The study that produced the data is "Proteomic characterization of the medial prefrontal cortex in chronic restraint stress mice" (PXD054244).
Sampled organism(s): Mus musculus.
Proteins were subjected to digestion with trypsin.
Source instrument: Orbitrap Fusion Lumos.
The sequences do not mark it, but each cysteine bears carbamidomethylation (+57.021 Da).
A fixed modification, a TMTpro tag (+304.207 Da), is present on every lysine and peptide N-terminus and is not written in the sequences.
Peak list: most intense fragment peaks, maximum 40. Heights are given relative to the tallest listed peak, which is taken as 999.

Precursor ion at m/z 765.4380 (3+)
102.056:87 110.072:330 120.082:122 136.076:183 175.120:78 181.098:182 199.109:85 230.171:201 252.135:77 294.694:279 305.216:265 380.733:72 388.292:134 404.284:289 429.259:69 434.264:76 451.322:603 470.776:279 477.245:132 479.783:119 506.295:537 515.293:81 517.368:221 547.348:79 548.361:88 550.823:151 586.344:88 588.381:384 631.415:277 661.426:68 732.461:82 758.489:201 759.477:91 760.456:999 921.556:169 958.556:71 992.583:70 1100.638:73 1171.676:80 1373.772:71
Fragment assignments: y1 451.322, y2 588.381, y2(2+) 294.694, y4 758.489, y5 921.556, y6 992.583, b1 404.284, b2 517.368, b3 631.415, b4 760.456, b6 958.556, b8 1100.638, b9 1171.676, a4 732.461, internal-PT-H2O 181.098, internal-PT 199.109, imm(E) 102.056, imm(H) 110.072, imm(Y) 136.076, intact tag 305.216
Likeliest peptide: VINEPTAAAMAYGLHK
ID confidence: 99%
Other possibilities: -
Elemental formula: C91[13C]14H170N22[15N]4O28S; Precursor error: +7.5 ppm; Explained intensity: 65%; Bond coverage: 12 of 15; Protein: Heat shock 70 kDa protein 13 (Hspa13, Q8BM72); Residues: 200-215; Protein's organism: Mus musculus; Observed mass: 2293.292 Da